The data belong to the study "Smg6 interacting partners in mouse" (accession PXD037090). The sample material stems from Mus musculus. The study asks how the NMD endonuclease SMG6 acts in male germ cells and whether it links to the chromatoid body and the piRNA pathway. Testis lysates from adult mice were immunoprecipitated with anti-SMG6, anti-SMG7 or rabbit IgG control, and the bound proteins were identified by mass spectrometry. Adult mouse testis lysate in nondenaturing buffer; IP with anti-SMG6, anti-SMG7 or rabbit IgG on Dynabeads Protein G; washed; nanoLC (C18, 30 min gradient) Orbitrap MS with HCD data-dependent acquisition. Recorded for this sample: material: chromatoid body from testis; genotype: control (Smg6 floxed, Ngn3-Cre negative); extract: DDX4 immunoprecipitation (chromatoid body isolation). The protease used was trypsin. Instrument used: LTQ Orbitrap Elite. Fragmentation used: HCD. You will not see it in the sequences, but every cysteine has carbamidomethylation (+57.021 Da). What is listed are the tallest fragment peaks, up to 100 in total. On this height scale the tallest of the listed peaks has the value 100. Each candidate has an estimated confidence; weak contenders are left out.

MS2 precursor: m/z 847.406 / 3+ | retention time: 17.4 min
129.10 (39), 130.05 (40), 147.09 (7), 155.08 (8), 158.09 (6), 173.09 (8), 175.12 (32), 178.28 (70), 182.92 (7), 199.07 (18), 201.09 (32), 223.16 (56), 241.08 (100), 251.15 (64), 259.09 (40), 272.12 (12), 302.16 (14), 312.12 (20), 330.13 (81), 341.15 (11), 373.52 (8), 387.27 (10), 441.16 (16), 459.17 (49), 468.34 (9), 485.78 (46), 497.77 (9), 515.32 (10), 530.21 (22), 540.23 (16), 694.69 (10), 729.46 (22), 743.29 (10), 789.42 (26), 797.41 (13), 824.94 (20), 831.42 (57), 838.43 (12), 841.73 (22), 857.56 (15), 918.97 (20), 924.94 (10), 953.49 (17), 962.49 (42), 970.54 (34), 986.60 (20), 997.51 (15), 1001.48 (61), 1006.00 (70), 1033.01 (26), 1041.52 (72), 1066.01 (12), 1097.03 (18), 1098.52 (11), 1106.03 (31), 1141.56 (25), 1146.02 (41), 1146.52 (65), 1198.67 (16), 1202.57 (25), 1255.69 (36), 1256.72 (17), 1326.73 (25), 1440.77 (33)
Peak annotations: 130.05 is b1; 155.08 is internal GP; 158.09 is y1-NH3; 173.09 is internal EA-CO; 175.12 is y1; 201.09 is internal EA; 241.08 is b2-H2O; 259.09 is b2; 272.12 is internal AEA; 312.12 is b3-H2O; 330.13 is b3; 341.15 is internal AGPD; 387.27 is y3; 441.16 is b4-H2O; 459.17 is b4; 515.32 is y4; 530.21 is b5; 729.46 is y6; 743.29 is b8-H2O; 789.42 is y14++; 824.94 is y15++; 841.73 is parent-NH3+++; 857.56 is y7; 918.97 is y17++; 953.49 is y18-H2O++; 962.49 is y18++; 986.60 is y8; 1006.00 is y19++; 1033.01 is y20-NH3++; 1041.52 is y20++; 1097.03 is y21-H2O++; 1106.03 is y21++; 1141.56 is y22++; 1198.67 is y10; 1255.69 is y11; 1326.73 is y12; 1440.77 is y13
Match: [Acetyl]-SEAEASSGMAHNAGPDEKTLQVLR
Estimated confidence: secure, 99%
Monoisotopic mass: 2539.1973 Da
Matched intensity: 59%
Cleavages seen: 19 of 23
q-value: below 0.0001
Taxon: Mus musculus
Observed mass: 2539.196 Da
Order taken from the database: G8-M9, P15-D16, T19-L20, V22-L23